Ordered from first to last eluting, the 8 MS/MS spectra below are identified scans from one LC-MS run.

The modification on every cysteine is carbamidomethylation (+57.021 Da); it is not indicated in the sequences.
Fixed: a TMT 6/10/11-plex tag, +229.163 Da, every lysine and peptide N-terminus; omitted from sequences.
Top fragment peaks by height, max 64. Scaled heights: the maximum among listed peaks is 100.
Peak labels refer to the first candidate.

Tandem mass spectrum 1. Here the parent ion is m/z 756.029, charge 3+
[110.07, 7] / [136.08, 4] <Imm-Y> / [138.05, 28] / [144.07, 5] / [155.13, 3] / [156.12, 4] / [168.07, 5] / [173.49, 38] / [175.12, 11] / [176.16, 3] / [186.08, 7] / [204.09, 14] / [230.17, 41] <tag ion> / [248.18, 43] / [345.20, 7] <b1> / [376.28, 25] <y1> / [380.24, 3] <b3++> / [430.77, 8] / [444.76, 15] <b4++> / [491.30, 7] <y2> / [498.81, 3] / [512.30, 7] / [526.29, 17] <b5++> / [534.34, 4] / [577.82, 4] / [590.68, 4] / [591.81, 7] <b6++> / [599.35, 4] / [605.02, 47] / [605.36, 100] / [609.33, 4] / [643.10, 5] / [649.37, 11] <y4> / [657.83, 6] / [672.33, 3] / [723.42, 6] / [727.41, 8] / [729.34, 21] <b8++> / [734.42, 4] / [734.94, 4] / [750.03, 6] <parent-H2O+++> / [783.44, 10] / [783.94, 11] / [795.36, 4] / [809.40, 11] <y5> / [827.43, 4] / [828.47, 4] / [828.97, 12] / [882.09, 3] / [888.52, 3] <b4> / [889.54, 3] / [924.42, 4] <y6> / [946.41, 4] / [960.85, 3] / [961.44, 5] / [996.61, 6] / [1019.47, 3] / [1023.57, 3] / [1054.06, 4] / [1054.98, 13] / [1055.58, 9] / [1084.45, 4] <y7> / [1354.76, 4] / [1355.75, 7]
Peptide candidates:
1. DKGEYMCDCGTDK | 99%

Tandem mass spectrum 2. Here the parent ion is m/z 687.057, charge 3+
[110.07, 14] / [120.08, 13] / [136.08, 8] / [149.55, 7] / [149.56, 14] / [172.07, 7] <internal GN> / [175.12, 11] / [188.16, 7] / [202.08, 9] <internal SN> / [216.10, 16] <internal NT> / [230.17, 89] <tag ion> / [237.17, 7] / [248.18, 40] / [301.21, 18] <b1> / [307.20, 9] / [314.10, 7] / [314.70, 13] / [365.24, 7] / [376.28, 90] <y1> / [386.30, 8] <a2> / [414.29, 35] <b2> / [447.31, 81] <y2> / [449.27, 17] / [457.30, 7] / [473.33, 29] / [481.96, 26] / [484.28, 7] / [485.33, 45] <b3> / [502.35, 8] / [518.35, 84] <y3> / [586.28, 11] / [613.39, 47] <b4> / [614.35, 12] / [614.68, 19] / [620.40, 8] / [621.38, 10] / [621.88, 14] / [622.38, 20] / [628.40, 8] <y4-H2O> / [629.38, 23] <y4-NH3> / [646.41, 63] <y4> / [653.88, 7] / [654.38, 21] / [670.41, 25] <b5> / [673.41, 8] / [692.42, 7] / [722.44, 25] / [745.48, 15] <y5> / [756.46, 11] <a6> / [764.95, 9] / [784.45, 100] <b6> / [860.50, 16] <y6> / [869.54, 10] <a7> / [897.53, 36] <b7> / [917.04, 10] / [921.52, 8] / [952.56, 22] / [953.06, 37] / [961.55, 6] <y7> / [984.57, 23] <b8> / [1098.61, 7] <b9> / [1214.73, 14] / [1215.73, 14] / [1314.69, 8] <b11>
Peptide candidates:
1. AIAQGNLSNTDVQAAK | 99%

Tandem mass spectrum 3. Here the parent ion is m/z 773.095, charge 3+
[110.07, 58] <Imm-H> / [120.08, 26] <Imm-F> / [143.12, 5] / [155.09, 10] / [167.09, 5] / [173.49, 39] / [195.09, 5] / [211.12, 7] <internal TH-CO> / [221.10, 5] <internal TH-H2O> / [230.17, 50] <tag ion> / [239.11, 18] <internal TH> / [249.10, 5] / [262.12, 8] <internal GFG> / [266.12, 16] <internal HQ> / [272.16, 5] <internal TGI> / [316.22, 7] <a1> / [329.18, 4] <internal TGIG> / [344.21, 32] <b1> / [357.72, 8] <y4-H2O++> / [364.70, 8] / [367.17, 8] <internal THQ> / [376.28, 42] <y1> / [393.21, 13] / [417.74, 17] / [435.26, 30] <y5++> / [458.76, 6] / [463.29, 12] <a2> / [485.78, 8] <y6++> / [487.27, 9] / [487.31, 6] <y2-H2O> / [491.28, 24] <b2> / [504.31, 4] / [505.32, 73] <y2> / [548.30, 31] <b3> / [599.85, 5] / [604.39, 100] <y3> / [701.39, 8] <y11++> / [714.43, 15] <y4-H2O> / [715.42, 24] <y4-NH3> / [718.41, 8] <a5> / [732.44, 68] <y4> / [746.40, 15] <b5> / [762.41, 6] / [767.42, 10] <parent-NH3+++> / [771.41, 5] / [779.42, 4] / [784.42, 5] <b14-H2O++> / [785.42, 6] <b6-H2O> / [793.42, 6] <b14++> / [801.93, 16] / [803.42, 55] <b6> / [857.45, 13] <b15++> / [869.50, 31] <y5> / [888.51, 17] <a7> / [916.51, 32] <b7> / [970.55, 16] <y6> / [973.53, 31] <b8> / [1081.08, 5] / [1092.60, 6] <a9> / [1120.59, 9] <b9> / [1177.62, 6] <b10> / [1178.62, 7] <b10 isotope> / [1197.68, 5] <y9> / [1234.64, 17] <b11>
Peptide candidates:
1. NFGPTGIGFGGLTHQVEK | 99%

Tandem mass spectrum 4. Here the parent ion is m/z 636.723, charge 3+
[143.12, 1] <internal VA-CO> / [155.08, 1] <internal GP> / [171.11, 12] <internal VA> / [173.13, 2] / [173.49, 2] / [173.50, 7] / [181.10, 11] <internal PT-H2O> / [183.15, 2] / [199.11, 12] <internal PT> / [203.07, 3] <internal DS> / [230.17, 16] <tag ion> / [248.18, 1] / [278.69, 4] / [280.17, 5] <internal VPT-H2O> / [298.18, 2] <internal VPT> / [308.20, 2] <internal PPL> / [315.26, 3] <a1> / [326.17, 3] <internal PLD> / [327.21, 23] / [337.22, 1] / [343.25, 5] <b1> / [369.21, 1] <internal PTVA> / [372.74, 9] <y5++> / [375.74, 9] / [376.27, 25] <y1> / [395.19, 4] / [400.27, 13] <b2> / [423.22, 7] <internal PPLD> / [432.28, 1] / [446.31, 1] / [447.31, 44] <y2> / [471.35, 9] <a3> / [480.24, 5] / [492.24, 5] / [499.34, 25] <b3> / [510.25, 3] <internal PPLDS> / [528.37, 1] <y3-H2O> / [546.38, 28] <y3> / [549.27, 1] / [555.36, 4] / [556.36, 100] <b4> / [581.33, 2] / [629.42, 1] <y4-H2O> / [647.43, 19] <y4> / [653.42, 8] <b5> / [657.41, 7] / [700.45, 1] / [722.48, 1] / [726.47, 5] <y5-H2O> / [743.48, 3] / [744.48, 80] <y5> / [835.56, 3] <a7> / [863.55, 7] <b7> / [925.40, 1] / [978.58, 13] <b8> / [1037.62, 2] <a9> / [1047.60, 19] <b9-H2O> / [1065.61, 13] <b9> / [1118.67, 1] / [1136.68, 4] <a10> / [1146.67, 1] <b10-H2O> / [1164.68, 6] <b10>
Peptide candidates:
1. IGVGPPLDSVPTVAK | 99%

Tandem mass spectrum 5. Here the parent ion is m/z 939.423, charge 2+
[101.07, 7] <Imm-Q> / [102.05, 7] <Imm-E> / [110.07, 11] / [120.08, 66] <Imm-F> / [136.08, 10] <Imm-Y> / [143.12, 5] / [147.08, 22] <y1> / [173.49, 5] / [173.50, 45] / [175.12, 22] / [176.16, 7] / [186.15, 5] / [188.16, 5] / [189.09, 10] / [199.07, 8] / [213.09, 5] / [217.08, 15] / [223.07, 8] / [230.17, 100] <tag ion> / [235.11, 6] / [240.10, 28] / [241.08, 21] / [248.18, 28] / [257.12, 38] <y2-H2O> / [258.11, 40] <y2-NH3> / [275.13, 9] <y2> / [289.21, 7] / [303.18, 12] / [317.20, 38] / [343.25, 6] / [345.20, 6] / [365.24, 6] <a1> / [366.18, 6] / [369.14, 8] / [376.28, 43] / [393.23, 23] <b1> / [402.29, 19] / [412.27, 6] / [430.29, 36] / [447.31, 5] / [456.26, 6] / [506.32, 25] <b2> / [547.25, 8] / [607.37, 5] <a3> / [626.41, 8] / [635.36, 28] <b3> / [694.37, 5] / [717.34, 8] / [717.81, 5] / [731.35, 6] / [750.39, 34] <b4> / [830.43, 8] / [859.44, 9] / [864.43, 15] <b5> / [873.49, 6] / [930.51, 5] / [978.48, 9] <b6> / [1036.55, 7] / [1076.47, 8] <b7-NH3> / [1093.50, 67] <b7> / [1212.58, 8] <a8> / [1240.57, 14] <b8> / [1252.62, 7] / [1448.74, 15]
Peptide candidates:
1. YLEDNNDFFSEQQ | 99%

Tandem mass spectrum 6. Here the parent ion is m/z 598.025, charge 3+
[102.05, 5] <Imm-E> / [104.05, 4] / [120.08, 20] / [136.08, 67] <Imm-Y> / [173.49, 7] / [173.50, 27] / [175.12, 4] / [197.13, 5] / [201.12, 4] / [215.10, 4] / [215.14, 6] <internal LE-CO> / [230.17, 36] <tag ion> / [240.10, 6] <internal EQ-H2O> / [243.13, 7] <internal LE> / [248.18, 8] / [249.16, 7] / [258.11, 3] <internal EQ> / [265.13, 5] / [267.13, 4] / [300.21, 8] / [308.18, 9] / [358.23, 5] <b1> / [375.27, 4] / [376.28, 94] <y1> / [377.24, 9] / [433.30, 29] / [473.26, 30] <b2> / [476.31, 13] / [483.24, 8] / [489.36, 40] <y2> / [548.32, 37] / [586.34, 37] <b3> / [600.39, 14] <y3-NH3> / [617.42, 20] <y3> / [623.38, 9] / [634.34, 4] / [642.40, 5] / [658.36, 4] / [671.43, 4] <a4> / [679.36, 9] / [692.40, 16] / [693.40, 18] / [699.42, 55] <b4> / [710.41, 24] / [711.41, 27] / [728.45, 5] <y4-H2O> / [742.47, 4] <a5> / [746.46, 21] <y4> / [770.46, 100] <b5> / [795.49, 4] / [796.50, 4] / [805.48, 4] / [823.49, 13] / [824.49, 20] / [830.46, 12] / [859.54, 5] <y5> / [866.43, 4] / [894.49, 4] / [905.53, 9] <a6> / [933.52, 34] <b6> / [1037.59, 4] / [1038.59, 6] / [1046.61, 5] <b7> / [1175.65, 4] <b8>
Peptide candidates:
1. QDLLAYLEQIK | 99%

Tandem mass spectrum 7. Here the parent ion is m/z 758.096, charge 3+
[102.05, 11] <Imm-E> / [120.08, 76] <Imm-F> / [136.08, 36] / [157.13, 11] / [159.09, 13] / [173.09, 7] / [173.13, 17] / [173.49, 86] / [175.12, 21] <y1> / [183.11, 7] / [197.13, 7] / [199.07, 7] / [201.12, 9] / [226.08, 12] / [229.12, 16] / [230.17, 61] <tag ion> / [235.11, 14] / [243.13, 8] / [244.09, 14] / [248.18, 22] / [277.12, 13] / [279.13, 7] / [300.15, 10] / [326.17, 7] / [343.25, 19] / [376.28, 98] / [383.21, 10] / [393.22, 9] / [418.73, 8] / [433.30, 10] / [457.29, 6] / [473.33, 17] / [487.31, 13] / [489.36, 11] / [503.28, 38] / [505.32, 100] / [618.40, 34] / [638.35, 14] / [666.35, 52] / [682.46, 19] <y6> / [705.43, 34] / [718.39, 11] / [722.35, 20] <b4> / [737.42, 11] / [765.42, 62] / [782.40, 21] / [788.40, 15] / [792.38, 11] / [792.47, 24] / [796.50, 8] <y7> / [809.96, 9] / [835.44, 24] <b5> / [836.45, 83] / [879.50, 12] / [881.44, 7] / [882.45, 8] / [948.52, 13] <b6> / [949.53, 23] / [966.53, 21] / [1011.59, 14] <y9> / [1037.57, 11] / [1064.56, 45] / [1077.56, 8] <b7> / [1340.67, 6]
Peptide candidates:
1. FESEILEAISQNPVVIVR | 90%

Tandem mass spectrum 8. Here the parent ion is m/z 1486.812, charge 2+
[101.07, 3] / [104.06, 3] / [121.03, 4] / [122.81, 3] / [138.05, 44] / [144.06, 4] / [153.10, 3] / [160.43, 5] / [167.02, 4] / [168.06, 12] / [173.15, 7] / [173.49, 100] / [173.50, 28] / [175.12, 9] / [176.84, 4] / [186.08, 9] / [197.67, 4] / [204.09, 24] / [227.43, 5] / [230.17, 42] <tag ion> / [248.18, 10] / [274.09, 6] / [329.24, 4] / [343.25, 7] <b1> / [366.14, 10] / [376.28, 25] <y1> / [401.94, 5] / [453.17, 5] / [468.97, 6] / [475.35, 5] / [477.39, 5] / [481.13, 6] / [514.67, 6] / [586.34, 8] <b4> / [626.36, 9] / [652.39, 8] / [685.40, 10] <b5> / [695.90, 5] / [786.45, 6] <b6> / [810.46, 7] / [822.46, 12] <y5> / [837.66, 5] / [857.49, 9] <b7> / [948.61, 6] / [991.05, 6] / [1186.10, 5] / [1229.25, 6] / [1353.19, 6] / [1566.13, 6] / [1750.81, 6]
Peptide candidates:
1. LGADVTAVEFLGHVGGIGIDMEVSK | 90%

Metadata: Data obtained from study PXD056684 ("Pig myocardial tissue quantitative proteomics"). This one is from Sus scrofa domesticus. Sample details: strain: Large White; material: myocardial tissue. Digestion was done with trypsin. Acquired on Orbitrap Fusion with HCD.